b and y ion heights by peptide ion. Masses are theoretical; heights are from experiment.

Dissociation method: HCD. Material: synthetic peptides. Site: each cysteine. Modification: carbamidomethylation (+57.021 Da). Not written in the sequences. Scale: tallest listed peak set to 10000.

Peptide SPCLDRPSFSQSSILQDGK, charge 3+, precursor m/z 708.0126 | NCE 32
147.113, int 5054 (y1)
185.092, int 3999 (b2)
204.134, int 7368 (y2)
319.161, int 5264 (y3)
345.123, int 2106 (b3)
447.220, int 4211 (y4)
560.304, int 5474 (y5)
638.293, int 1158 (b11^2)
673.388, int 2316 (y6)
681.809, int 1368 (b12^2)
729.335, int 2947 (b6)
760.420, int 3999 (y7)
775.402, int 2211 (y14^2)
832.916, int 2000 (y15^2)
847.452, int 5156 (y8)
889.458, int 6104 (y16^2)
969.473, int 10000 (y17^2)
975.511, int 1368 (y9)
1060.488, int 2527 (b9)
1062.543, int 1578 (y10)
1147.520, int 1578 (b10)

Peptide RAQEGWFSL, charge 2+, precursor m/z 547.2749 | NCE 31
132.102, int 3000 (y1)
219.134, int 6401 (y2)
356.204, int 700 (b3)
364.677, int 900 (b6^2)
366.202, int 600 (y3)
481.728, int 800 (b8^2)
485.247, int 1400 (b4)
542.268, int 3301 (b5)
728.347, int 10000 (b6)
875.416, int 7402 (b7)
962.448, int 2400 (b8)

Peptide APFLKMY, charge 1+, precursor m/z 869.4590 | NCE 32
169.097, int 3201 (b2)
313.122, int 800 (y2)
316.166, int 10000 (b3)
429.250, int 5200 (b4)
441.217, int 3601 (y3)
554.301, int 900 (y4)
557.345, int 2600 (b5)
688.385, int 3999 (b6)

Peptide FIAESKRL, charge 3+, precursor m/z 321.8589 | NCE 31
208.653, int 200 (y3^2)
252.169, int 2000 (y4^2)
261.160, int 600 (b2)
288.203, int 1600 (y2)
316.690, int 500 (y5^2)
352.208, int 5200 (y6^2)
408.751, int 800 (y7^2)
416.298, int 1400 (y3)
503.330, int 10000 (y4)
632.373, int 7100 (y5)
703.410, int 6401 (y6)

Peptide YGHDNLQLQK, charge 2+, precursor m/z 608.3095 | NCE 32
147.113, int 3201 (y1)
221.092, int 300 (b2)
275.171, int 2200 (y2)
350.656, int 300 (b6^2)
358.151, int 2400 (b3)
388.255, int 2200 (y3)
414.685, int 1200 (b7^2)
471.227, int 800 (b8^2)
473.178, int 1500 (b4)
498.267, int 10000 (y8^2)
516.314, int 900 (y4)
526.778, int 4199 (y9^2)
587.221, int 1100 (b5)
629.398, int 700 (y5)
700.305, int 2100 (b6)
743.441, int 1899 (y6)
828.363, int 3601 (b7)
858.468, int 4199 (y7)
941.448, int 2100 (b8)
995.527, int 400 (y8)
1069.506, int 600 (b9)

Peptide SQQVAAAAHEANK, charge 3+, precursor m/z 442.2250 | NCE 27
147.113, int 1370 (y1)
216.098, int 9043 (b2)
261.156, int 685 (y2)
299.651, int 1096 (y5^2)
332.193, int 959 (y3)
335.169, int 822 (y6^2)
344.156, int 2054 (b3)
370.688, int 2466 (y7^2)
406.206, int 3835 (y8^2)
432.720, int 274 (b9^2)
441.725, int 10000 (y9^2)
443.225, int 548 (b4)
461.235, int 1644 (y4)
491.259, int 6025 (y10^2)
555.289, int 4246 (y11^2)
598.294, int 2466 (y5)
669.331, int 3013 (y6)
740.369, int 3699 (y7)
811.406, int 3152 (y8)
882.443, int 6025 (y9)
981.511, int 274 (y10)

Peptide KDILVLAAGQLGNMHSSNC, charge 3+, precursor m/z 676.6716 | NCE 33
179.048, int 10000 (y1)
244.129, int 1300 (b2)
293.091, int 1000 (y2)
341.729, int 900 (b6^2)
357.213, int 1700 (b3)
377.247, int 2300 (b7^2)
412.766, int 1100 (b8^2)
467.155, int 300 (y4)
470.297, int 1700 (b4)
510.205, int 500 (y9^2)
561.848, int 200 (b11^2)
569.366, int 5400 (b5)
604.214, int 2100 (y5)
682.450, int 4299 (b6)
735.255, int 800 (y6)
753.487, int 4900 (b7)
824.524, int 2100 (b8)
849.298, int 1000 (y7)
881.545, int 1200 (b9)
906.319, int 5601 (y8)
1009.604, int 2800 (b10)
1019.403, int 1600 (y9)
1204.483, int 400 (y11)

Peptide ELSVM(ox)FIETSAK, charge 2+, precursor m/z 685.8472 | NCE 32
147.113, int 1400 (y1)
218.150, int 1300 (y2)
243.134, int 3501 (b2)
305.182, int 2600 (y3)
330.166, int 1600 (b3)
406.230, int 5098 (y4)
429.234, int 200 (b4)
471.734, int 2200 (y8^2)
521.268, int 700 (y9^2)
535.272, int 6499 (y5)
564.784, int 200 (y10^2)
576.270, int 400 (b5)
648.356, int 5498 (y6)
723.338, int 300 (b6)
795.425, int 10000 (y7)
942.460, int 7402 (y8)
1041.529, int 1200 (y9)
1128.561, int 3000 (y10)